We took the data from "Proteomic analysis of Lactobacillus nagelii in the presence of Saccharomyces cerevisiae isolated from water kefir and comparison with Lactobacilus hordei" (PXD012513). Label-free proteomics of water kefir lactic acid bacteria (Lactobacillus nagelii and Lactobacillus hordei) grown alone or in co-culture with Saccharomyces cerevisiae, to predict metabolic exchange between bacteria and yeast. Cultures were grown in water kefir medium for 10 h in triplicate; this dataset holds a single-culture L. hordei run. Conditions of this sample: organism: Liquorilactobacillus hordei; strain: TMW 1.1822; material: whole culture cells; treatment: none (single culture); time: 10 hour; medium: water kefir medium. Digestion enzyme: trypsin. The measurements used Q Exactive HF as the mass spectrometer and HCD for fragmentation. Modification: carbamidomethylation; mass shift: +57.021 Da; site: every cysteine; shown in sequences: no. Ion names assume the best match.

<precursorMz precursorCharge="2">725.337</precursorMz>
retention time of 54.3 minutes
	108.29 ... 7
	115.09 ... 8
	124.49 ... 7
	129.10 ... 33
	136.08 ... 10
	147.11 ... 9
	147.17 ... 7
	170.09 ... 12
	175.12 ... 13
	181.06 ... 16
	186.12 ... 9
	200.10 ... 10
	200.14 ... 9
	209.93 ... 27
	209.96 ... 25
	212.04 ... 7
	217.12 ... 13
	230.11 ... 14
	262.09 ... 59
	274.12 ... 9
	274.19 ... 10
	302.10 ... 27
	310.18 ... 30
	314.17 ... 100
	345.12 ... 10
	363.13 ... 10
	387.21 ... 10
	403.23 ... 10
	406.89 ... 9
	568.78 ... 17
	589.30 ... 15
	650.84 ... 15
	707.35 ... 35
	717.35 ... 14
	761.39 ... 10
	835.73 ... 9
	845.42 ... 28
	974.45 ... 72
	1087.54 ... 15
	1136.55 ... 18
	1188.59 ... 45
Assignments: 175.12 -> y1 | 274.19 -> y2 | 403.23 -> y3 | 589.30 -> y5 | 717.35 -> y6 | 845.42 -> y7 | 974.45 -> y8 | 1087.54 -> y9 | 1188.59 -> y10 | 262.09 -> b2 | 363.13 -> b3 | 345.12 -> b3-H2O
Proposed sequence: NM(ox)TIEQQADEVR, high
Modifications: oxidation on M2
Calculated mass: 1448.6566 Da
Backbone bonds with an ion: 9 of 11
Source protein: Inosine-5'-monophosphate dehydrogenase (guaB, A0A3Q8CZ81)
Organism: Liquorilactobacillus hordei